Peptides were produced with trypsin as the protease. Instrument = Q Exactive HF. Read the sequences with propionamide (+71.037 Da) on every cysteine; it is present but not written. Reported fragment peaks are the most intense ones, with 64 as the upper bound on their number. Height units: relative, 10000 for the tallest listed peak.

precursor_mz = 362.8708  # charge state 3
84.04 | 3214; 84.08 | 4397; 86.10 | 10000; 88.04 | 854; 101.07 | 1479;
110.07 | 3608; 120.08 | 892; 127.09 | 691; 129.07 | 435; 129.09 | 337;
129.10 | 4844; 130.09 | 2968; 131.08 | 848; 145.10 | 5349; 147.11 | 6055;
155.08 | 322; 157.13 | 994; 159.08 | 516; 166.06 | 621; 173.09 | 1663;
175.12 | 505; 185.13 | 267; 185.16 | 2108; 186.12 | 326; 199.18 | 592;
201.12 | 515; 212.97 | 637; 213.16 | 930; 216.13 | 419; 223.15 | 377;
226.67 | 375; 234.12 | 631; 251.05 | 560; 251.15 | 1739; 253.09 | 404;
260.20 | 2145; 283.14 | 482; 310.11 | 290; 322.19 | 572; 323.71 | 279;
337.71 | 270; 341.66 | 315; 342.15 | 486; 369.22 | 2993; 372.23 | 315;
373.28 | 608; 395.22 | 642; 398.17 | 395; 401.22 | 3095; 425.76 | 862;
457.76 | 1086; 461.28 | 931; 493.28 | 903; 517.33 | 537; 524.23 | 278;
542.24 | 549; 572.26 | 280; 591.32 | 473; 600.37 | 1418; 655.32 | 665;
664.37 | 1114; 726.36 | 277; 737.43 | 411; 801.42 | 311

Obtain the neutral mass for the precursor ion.
A neutral mass of 1085.591 Da follows from (m/z − 1.00728) × 3.

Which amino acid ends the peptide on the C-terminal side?
K = lysine.

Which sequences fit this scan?
TALHM[Oxidation]GSLIK (firm, 99%)

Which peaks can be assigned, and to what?
imm K-NH3 = 84.08 | imm L/I = 86.10 | imm H = 110.07 | y1-H2O = 129.10 | y1-NH3 = 130.09 | a2 = 145.10 | y1 = 147.11 | b2-H2O = 155.08 | int AL-CO = 157.13 | b2 = 173.09 | int AL = 185.13 | int SL = 201.12 | int LH-CO = 223.15 | int LH = 251.15 | y2 = 260.20 | int ALH = 322.19 | y7-CH4SO^2 = 369.22 | y3 = 373.28 | y7^2 = 401.22 | y8-CH4SO^2 = 425.76 | y8^2 = 457.76 | y9-CH4SO^2 = 461.28 | y9^2 = 493.28 | y5 = 517.33 | y6-CH4SO = 600.37 | y6 = 664.37 | y7-CH4SO = 737.43 | y7 = 801.42

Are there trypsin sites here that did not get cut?
None present.

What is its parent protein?
Aldehyde dehydrogenase 1A1 (ALDH1A1, P48644), residues 201 to 210.